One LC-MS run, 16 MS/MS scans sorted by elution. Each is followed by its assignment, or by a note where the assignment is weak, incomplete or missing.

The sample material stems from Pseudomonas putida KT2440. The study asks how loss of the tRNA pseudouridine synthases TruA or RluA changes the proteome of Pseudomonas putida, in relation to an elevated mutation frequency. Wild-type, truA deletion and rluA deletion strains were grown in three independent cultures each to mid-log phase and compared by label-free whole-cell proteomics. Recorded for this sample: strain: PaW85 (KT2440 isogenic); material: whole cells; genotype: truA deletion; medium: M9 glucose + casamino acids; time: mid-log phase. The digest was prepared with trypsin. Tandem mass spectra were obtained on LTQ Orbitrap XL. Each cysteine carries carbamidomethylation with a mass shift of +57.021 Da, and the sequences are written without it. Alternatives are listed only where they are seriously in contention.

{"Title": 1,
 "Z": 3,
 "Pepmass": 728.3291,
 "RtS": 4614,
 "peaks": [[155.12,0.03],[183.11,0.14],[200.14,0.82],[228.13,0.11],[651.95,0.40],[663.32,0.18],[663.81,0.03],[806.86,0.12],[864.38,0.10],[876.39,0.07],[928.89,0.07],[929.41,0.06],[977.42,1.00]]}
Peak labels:
  200.14 a2
  228.13 b2
  651.95 y17 3+
  806.86 y14 2+
  864.38 y15 2+
  876.39 y8
  928.89 y16 2+
  977.42 y17 2+
Proposed peptide: NLPEDQRTGYMGPQECASK isolated at M+2 (0.90)
Calculated mass: 2179.9627 Da | Measured neutral mass: 2181.965 Da (M+2 peak)

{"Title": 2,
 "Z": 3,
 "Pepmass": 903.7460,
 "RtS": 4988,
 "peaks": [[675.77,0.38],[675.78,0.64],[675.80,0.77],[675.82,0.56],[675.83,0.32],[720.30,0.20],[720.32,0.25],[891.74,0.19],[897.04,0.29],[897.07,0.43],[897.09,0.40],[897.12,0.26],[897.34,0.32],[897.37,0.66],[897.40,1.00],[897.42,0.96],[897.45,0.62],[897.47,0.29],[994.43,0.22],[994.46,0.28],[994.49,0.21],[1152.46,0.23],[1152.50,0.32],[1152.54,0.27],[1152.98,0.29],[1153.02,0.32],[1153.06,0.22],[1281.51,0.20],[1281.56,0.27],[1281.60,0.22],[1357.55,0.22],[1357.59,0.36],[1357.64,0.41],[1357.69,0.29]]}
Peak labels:
  675.80 y11 2+
  720.32 y6
  897.07 p-H2O 3+
  897.40 p-NH3 3+
  994.46 b17 2+
  1152.50 b20 2+
  1281.56 y22-NH3 2+
  1357.64 b12
Proposed peptide: QSGTLERNELNDERVMDSNDQEK isolated at M+2 (0.60)
Measured neutral mass: 2708.216 Da (M+2 peak)

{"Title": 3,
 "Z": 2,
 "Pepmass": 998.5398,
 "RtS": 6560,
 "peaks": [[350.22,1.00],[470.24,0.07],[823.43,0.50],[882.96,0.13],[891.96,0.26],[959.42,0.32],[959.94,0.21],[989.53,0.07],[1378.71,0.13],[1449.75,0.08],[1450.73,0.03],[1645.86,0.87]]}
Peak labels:
  350.22 b3
  470.24 y4
  823.43 y16 2+
  882.96 y17-H2O 2+
  891.96 y17 2+
  989.53 p-NH3 2+
  1378.71 y13
  1449.75 y14
  1645.86 y16
Proposed peptide: VLHPVAGNSMLGHVIHSAR isolated at M+1 (0.90)
Calculated mass: 1994.0632 Da | Measured neutral mass: 1995.065 Da (M+1 peak)

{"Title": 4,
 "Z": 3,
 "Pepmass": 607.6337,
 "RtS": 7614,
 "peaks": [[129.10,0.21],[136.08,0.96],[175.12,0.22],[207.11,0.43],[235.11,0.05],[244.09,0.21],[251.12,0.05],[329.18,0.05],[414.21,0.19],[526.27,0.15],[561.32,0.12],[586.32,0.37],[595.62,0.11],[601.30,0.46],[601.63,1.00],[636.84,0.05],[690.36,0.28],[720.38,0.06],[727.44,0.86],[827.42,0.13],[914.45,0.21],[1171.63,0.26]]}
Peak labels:
  175.12 y1
  244.09 b2
  329.18 QLS internal
  414.21 y6 2+
  526.27 y13 3+
  561.32 y4
  601.30 p-H2O 3+
  601.63 p-NH3 3+
  690.36 y5
  720.38 y12 2+
  827.42 y6
  914.45 y7
Proposed peptide: QDHGVQQLSHELLCR isolated at M+1 (0.99)
Calculated mass: 1818.8795 Da | Measured neutral mass: 1819.879 Da (M+1 peak)

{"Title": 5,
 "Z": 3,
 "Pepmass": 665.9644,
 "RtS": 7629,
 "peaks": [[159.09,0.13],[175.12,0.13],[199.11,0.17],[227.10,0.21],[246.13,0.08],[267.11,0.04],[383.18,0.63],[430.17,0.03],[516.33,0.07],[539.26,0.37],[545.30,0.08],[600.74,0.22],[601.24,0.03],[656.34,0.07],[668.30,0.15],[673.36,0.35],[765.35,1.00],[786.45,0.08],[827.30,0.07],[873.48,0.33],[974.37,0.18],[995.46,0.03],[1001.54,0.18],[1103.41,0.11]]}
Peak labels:
  159.09 imm. W
  175.12 y1
  199.11 EP-CO internal
  227.10 EP internal
  383.18 y7 2+
  430.17 b4
  539.26 y5
  668.30 y6
  765.35 y7
Proposed peptide: GGEWIEEGAATEPEGYSGR isolated at M+1 (0.75) / DGEWIAEGAATEPEGYSGR isolated at M+1 (0.15)
More than one sequence is compatible with the scan.
Measured neutral mass: 1994.871 Da (M+1 peak)

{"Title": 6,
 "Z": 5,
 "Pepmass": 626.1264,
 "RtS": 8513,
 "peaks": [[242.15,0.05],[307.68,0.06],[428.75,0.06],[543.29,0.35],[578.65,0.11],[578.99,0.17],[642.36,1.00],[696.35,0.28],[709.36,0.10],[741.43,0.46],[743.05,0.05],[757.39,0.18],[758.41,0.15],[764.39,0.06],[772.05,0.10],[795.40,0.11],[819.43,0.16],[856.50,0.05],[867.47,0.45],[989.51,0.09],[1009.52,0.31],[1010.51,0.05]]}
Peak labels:
  543.29 b5
  578.65 y15 3+
  578.99 y15 3+ isotope
  642.36 b6
  696.35 b13 2+
  741.43 b7
  795.40 y21 3+
  819.43 y7
  867.47 y15 2+
  989.51 y17 2+
Proposed peptide: TVRGEVVASTFDEPPTRHVQVAEMVIEK isolated at M+2 (0.60)
Measured neutral mass: 3125.596 Da (M+2 peak)

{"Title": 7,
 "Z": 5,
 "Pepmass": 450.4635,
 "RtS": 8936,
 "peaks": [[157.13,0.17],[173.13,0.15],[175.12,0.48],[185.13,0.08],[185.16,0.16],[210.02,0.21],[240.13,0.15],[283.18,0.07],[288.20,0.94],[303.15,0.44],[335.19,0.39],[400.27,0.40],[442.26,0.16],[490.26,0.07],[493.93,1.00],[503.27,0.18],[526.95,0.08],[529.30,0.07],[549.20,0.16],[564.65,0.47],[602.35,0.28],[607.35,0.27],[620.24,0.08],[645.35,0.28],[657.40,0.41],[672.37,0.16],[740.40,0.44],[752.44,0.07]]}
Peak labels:
  157.13 a2
  185.13 b2
  400.27 y3
  442.26 b5
  493.93 y12 3+
  526.95 y13 3+
  529.30 y4
  564.65 y14 3+
  602.35 y15 3+
  607.35 y10 2+
  657.40 y5
  740.40 y12 2+
Proposed peptide: LAGTVLLVHETLDQVKEPRK isolated at M+2 (0.90)
Calculated mass: 2245.2794 Da | Measured neutral mass: 2247.281 Da (M+2 peak)

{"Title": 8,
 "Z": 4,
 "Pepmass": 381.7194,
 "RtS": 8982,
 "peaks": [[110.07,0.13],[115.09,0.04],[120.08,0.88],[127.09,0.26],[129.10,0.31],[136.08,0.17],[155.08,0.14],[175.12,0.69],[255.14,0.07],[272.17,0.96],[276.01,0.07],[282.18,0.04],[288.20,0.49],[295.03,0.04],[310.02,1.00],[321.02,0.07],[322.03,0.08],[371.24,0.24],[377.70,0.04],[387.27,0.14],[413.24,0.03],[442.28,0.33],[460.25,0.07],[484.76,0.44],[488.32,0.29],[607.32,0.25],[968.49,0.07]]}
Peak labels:
  110.07 imm. H
  120.08 imm. F
  175.12 y1
  255.14 y2-NH3
  272.17 y2
  371.24 y3
  377.70 b6 2+
  442.28 y4
  484.76 b8 2+
  968.49 b8
Proposed peptide: HKPIFMVDIAVPR isolated at M+1 (0.99)
Calculated mass: 1521.8490 Da | Measured neutral mass: 1522.848 Da (M+1 peak)

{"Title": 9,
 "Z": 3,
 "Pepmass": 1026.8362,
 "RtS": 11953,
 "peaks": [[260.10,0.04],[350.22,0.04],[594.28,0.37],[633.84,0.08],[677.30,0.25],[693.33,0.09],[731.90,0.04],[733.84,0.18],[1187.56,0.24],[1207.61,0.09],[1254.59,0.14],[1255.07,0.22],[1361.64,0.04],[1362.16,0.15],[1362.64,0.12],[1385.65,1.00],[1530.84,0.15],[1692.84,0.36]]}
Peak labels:
  260.10 b2
  594.28 y11 2+
  677.30 b11 2+
  693.33 y13 2+
  733.84 b12 2+
  1385.65 y13
  1692.84 b14
Proposed peptide: MQMSEEYRLANILIPTPEAANSDDIQK isolated at M+1 (0.60)
Measured neutral mass: 3077.487 Da (M+1 peak)

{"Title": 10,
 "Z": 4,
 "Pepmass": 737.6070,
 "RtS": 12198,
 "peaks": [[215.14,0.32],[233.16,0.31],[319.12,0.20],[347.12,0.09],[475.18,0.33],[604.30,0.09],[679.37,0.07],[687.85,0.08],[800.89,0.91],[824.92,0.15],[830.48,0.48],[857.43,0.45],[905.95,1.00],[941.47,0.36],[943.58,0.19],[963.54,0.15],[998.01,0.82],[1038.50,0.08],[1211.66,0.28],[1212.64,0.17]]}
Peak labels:
  319.12 a2
  347.12 b2
  475.18 b3
  687.85 y13 2+
  800.89 y15 2+
  857.43 y16 2+
Proposed peptide: CWQPGGAGTGFLLPEHLDAQMYAGGIAK isolated at M+2 (0.60)
Measured neutral mass: 2946.399 Da (M+2 peak)

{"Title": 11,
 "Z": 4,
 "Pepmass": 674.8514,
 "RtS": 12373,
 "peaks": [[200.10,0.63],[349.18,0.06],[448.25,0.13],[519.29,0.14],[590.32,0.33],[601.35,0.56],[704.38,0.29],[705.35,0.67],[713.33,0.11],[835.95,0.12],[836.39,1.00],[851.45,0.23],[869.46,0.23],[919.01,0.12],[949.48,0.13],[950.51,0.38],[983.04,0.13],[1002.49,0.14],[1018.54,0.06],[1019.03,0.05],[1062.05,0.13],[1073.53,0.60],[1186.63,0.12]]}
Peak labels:
  200.10 b2
  713.33 y6
  869.46 y15 2+
  919.01 y16 2+
  983.04 y17 2+
  1018.54 y18 2+
  1062.05 y19 2+
Proposed peptide: AQVSDASAQVLLLVSRDLDHQGSER isolated at M+2 (0.90)
Calculated mass: 2693.3733 Da | Measured neutral mass: 2695.376 Da (M+2 peak)

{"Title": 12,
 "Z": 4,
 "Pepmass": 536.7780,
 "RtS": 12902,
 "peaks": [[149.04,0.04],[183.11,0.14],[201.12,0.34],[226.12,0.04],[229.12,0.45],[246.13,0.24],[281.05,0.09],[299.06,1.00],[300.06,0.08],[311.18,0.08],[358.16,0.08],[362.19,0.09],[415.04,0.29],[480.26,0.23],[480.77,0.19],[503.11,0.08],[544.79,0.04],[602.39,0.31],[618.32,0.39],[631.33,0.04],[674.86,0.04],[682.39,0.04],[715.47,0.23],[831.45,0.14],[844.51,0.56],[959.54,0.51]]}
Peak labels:
  246.13 a2
  631.33 y5
  682.39 y12 2+
  831.45 y7
Proposed peptide: CLDDYLKGPLHSLDLLRD isolated at M+1 (0.60)
Measured neutral mass: 2143.083 Da (M+1 peak)

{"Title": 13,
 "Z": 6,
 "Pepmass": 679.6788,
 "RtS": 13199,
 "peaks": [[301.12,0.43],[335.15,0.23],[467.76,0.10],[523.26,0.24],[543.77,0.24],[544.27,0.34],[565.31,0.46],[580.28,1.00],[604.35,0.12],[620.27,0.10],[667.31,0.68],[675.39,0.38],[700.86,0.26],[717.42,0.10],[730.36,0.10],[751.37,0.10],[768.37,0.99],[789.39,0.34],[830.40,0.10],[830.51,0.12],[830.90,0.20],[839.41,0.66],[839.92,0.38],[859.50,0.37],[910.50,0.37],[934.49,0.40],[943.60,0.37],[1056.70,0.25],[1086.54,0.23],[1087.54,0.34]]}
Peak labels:
  523.26 y5
  580.28 y6
  667.31 y7
  768.37 y8
  789.39 b15 2+
  830.90 b16-H2O 2+
  839.41 y9
  839.92 b16 2+
Proposed peptide: TVVDGIAHIHASFN[Deamidated]NTIVTITDRQGNALSWATSGGSGFR isolated at M+1 (0.30) / TVVDGIAHIHASFNN[Deamidated]TIVTITDRQGNALSWATSGGSGFR isolated at M+1 (0.20) / TVVDGIAHIHASFNNTIVTITDRQGNALSWATSGGSGFR isolated at M+2 (0.05)
The extra dalton could be deamidation or an isotope peak.
Measured neutral mass: 4072.029 Da (M+1 peak)

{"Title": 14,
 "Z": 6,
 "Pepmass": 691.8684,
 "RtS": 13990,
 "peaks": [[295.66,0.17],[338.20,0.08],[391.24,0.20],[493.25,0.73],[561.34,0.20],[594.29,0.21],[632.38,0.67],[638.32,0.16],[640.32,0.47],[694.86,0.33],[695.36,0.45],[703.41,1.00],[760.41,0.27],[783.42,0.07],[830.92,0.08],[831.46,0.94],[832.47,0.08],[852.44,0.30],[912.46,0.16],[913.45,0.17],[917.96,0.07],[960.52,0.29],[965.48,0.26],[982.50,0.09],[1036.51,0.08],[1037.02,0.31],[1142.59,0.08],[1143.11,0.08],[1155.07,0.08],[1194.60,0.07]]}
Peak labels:
  295.66 b7 2+
  391.24 y3
  493.25 b6
  561.34 y5
  632.38 y6
  703.41 y7
  760.41 b9
  830.92 b17 2+
  831.46 b10
  960.52 y9
  1036.51 b21 2+
  1037.02 b21 2+ isotope
  1142.59 b23 2+
  1194.60 y11
Proposed peptide: VAHAGGPLGAYSEVHTLPEANLVKLPDTISFEQAAAVMLK isolated at M+1 (0.85)
Calculated mass: 4144.1667 Da | Measured neutral mass: 4145.167 Da (M+1 peak)

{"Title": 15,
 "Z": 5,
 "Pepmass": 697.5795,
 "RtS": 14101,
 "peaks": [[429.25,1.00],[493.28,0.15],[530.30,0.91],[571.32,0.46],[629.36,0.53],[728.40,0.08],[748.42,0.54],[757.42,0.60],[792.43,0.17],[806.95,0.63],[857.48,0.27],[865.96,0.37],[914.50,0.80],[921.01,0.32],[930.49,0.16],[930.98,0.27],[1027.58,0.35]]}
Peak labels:
  429.25 y4
  530.30 y5
  629.36 y6
  748.42 b14-H2O 2+
  757.42 b14 2+
  806.95 b15 2+
  857.48 y8
  914.50 y9
  921.01 b17 2+
  1027.58 y10
Proposed peptide: KGEDLFLRVPVGTTVIDASTQEVIGDLVTPGQK isolated at M+1 (0.85)
Calculated mass: 3481.8668 Da | Measured neutral mass: 3482.861 Da (M+1 peak)

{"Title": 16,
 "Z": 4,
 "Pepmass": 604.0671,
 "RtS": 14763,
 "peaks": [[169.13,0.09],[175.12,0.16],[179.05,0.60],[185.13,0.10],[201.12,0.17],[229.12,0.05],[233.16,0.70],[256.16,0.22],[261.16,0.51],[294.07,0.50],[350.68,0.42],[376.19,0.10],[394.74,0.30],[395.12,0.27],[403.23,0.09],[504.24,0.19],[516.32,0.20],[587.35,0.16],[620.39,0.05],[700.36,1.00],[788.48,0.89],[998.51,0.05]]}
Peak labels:
  175.12 y1
  201.12 a2
  229.12 b2
  256.16 AAI internal
  350.68 y6 2+
  376.19 b3
  504.24 y4
  700.36 y6
  998.51 y10
Proposed peptide: EVFLIEEPMAAAIGAGLPVEEAR isolated at M+1 (0.90)
Calculated mass: 2411.2406 Da | Measured neutral mass: 2412.239 Da (M+1 peak)